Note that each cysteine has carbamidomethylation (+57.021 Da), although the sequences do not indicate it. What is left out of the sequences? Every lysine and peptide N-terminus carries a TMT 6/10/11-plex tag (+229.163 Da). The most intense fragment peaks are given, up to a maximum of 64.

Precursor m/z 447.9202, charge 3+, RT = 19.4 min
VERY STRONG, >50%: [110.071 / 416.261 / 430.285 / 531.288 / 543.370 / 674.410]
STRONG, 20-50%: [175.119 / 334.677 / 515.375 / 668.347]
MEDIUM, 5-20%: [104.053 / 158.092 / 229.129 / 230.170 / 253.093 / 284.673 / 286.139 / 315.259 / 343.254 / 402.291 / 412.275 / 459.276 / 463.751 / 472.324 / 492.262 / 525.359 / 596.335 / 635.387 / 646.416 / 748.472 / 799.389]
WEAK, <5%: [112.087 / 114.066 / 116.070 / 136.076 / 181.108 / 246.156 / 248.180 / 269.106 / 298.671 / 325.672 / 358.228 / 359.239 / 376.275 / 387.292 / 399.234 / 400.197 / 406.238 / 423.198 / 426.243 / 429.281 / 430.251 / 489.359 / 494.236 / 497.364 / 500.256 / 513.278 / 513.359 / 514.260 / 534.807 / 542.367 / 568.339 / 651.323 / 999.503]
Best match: LSLMHDGLAR
Match probability: 0.99
Molecular formula: C55[13C]4H101N16[15N]O16S | Calculated monoisotopic mass: 1340.7437 Da | Bond coverage: 9 of 9 | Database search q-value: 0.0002
Fragment annotation:
  104.053 M immonium
  110.071 H immonium
  112.087 R-NH3 immonium
  158.092 y_1-NH3
  175.119 y_1
  229.129 y_2-NH3
  230.170 whole tag
  246.156 y_2
  253.093 internal HD
  269.106 internal MH
  286.139 internal DGL
  315.259 a_1
  325.672 y_6-H2O^2
  334.677 y_6^2
  343.254 b_1
  359.239 y_3
  399.234 y_4-NH3
  400.197 y_7^2
  402.291 a_2
  406.238 b_5^2
  412.275 b_2-H2O
  416.261 y_4
  423.198 internal HDGL
  430.285 b_2
  463.751 b_6^2
  492.262 b_7^2
  500.256 y_9^2
  513.278 y_5-H2O
  514.260 y_5-NH3
  515.375 a_3
  525.359 b_3-H2O
  531.288 y_5
  543.370 b_3
  646.416 a_4
  651.323 y_6-NH3
  668.347 y_6
  674.410 b_4
  799.389 y_7
  999.503 y_9

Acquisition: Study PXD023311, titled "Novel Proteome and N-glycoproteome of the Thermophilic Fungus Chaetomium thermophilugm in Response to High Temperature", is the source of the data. The biological source of the sample is Thermochaetoides thermophila. Recorded for this sample: strain: CGMCC 3.17990; material: mycelium; medium: CCM medium; time: 3 days growth; temperature: 30, 50 and 55 °C mixed in one TMT set; fraction: 15. Protein digestion was performed with trypsin. MS/MS on Q Exactive Plus, fragmentation by HCD.